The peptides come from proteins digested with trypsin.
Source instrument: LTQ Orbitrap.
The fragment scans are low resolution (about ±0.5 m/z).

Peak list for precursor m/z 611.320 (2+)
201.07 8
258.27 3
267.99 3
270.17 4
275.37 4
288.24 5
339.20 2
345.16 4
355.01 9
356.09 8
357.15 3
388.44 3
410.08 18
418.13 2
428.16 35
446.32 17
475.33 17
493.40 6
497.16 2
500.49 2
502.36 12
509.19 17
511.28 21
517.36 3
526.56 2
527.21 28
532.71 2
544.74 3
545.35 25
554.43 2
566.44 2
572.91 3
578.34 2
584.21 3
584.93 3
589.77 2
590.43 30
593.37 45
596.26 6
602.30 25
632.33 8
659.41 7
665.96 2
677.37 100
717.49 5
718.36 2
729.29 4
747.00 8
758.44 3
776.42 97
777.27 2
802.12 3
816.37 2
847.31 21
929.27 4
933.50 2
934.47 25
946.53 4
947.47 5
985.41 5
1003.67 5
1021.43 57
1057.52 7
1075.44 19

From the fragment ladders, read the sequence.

Given a precursor m/z of 611.320 and a charge of 2+, the neutral mass equals 1220.625 Da.

Beginning at water plus a proton (19.018), read the y ions from the C-terminus:
y2 275.37: +256.35 = a gap consistent with K/Q + K/Q
y3 388.44: +113.07 = L/I
y4 475.33: +86.89 = S
y5 590.43: +115.10 = D
y6 677.37: +86.94 = S
y7 776.42: +99.05 = V
y8 847.31: +70.89 = A
y9 934.47: +87.16 = S
y10 1021.43: +86.96 = S
Between the last y ion and the whole peptide (MH+): 200.20 = a gap consistent with A + E, or L/I + S, or T + V

b series, N-terminal end first, starting from the mass of a proton (1.007):
b2 201.07: +200.06 = a gap consistent with A + E, or L/I + S, or T + V
b3 288.24: +87.17 = S
b5 446.32: +158.08 = a gap consistent with A + S, or G + T
b6 545.35: +99.03 = V
b7 632.33: +86.98 = S
b 947.47: +315.14 = a gap consistent with E + W
b 1075.44: +127.97 = K/Q
Gap between the last b ion and the whole peptide (MH+, less water): 128.18 = K/Q

Sequence with mass gaps: (200.06 Da)SSAVSDSL(K/Q)(K/Q). L is written for L/I.

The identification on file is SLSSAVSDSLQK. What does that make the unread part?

SL weighs 200.116, for the gap of 200.06.
Its calculated mass is 1220.625 Da, and the precursor gives 1220.625.

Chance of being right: 0.99
Assigned peaks:
b2 201.07
b3-H2O 270.17
y2 275.37
b3 288.24
y6++ 339.20
y3 388.44
b5-H2O 428.16
b5 446.32
y4 475.33
y10-H2O++ 502.36
y10++ 511.28
b6-H2O 527.21
b6 545.35
y5 590.43
precursor-H2O++ 602.30
b7 632.33
y6-H2O 659.41
y6 677.37
b8-H2O 729.29
y7-H2O 758.44
y7 776.42
y7 isotope 777.27
b9-H2O 816.37
y8 847.31
y9 934.47
b10 947.47
y10 1021.43
b11-H2O 1057.52
b11 1075.44